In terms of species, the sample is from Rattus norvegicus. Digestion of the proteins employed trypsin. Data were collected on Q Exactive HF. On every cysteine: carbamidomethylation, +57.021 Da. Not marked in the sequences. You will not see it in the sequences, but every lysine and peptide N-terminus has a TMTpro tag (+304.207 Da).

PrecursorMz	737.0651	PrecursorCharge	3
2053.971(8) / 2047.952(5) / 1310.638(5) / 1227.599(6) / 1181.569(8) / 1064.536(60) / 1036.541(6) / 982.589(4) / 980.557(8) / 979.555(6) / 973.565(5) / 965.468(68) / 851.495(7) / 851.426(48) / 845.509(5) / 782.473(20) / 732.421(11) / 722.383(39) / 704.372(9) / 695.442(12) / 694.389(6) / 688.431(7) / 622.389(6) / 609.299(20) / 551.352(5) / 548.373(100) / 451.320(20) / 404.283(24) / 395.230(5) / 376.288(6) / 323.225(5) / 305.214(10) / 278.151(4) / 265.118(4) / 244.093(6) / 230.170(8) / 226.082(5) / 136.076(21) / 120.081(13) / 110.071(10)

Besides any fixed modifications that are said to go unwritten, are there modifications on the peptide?
No, nothing to report.

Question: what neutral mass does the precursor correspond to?
The value is 2208.173 Da, the product of (m/z − 1.00728) and 3.

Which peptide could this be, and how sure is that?
GCSLENVYTVSFPK
Confidence: 0.99
Other contenders: none in contention

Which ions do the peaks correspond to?
451.32 (y1 +K), 548.37 (y2 +P), 695.44 (y3 +F), 782.47 (y4 +S), 982.59 (y6 +TV), 609.30 (b3 +GCS), 722.38 (b4 +L), 851.43 (b5 +E), 965.47 (b6 +N), 1064.54 (b7 +V), 1227.60 (b8 +Y), 704.37 (b4-H2O), 1310.64 (b9-H2O), 694.39 (a4), 1036.54 (a7), 226.08 (internal EN-H2O), 244.09 (internal EN), 265.12 (internal YT), 120.08 (immonium F), 136.08 (immonium Y), 305.21 (cleaved tag)

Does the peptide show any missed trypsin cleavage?
Zero.

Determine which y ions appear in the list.
y1, y2, y3, y4 and y6.

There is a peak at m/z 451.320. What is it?
The ion y1 accounts for m/z 451.320: the last residue (K), charge 1+.

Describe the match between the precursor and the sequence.
Theoretical m/z 737.0655; mass error -0.5 ppm.